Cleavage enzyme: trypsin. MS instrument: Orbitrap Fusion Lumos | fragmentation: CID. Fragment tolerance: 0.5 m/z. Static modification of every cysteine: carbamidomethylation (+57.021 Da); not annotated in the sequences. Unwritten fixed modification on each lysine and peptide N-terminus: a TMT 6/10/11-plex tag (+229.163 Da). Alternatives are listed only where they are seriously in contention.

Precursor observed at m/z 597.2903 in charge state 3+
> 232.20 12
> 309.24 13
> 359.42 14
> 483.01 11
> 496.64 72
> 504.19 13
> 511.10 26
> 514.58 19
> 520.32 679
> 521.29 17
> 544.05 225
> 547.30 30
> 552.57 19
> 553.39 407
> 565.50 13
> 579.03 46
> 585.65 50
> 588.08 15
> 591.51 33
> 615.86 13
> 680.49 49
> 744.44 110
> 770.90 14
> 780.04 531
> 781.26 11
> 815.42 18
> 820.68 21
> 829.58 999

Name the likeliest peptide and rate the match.
#1 HHLTSCHQEQAVN, probability 99%

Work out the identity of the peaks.
- 680.49: b9++
- 744.44: b10++
- 496.64: b10+++
- 780.04: b11++
- 520.32: b11+++
- 829.58: b12++
- 553.39: b12+++
- 820.68: b12-H2O++
- 591.51: precursor-H2O+++